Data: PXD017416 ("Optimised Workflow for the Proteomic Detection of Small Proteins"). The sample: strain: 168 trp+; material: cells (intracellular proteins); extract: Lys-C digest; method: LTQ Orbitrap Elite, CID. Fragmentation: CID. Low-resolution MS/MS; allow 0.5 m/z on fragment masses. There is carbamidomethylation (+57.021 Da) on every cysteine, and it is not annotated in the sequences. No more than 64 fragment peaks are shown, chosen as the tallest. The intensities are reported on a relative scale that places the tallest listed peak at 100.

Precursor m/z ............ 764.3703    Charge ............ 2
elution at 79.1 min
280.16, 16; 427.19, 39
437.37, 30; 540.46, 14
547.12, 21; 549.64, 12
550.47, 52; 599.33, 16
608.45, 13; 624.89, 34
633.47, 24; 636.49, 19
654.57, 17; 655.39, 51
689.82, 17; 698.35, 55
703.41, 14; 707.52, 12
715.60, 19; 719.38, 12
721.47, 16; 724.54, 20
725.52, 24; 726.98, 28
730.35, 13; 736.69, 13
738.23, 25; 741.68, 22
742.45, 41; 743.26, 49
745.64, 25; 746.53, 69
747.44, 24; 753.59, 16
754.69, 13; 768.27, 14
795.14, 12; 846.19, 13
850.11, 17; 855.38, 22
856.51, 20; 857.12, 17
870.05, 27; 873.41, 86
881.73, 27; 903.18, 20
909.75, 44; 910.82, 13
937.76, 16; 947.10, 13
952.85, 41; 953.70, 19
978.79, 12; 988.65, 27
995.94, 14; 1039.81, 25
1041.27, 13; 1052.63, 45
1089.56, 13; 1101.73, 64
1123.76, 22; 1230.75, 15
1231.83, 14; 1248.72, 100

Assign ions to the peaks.
1248.72 [b12]; 873.41 [b9]; 1101.73 [b11]; 655.39 [y6]; 1052.63 [y10]; 742.45 [b8-18]; 427.19 [y4]; 881.73 [y8]; 988.65 [b10]; 855.38 [b9-18]; 1123.76 [y11]; 280.16 [y3]; 1230.75 [b12-18]; 540.46 [y5]; 1231.83 [b12-18 M+1]

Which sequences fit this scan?
ESSTAGNILDLFFGG
Estimated confidence: 99%

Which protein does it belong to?
Uncharacterized protein YpzJ (ypzJ, C0H447), residues 54 to 68.